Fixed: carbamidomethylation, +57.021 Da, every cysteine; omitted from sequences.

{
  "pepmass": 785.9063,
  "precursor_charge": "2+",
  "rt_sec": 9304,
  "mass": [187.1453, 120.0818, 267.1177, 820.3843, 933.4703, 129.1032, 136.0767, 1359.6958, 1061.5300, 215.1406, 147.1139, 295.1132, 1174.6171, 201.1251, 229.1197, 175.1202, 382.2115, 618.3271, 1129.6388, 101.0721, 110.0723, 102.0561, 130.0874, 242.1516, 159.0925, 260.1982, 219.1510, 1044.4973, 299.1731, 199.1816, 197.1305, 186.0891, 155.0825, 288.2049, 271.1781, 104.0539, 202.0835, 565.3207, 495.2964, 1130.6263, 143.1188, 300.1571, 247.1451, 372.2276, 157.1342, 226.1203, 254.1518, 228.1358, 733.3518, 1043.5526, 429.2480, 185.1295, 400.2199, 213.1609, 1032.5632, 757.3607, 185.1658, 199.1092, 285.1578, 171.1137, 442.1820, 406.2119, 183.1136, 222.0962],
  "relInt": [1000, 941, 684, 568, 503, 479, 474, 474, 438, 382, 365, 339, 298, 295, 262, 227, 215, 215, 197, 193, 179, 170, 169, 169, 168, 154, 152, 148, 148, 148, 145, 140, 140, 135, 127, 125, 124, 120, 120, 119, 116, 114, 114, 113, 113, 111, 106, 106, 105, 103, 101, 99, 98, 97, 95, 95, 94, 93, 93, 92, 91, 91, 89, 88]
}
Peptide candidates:
  MYFPGSALEAMIIK - very likely, 90%
Modified residues: none; Chemical formula: C73H115N15O19S2; Monoisotopic mass: 1569.7935 Da; Explained intensity: 31%; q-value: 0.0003; From protein: Mitochondrial distribution and morphology protein 10 (MDM10, Q59LL4); Position in protein: 127-140; Organism: Candida albicans; Measured neutral mass: 1569.798 Da; Stretches of unproven order: M1-Y2, P4-I12
Peak assignments:
- immonium F, 120.0818
- a_2, 267.1177
- y_1-18, 129.1032
- immonium Y, 136.0767
- y_1, 147.1139
- b_2, 295.1132
- y_11, 1129.6388
- immonium E, 102.0561
- y_1-17, 130.0874
- y_2, 260.1982
- immonium M, 104.0539
- y_11^2, 565.3207
- b_3, 442.1820

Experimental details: Material from Candida albicans was analysed. The protein sample was treated with trypsin for digestion. Run on LTQ Orbitrap Elite, fragmented with HCD.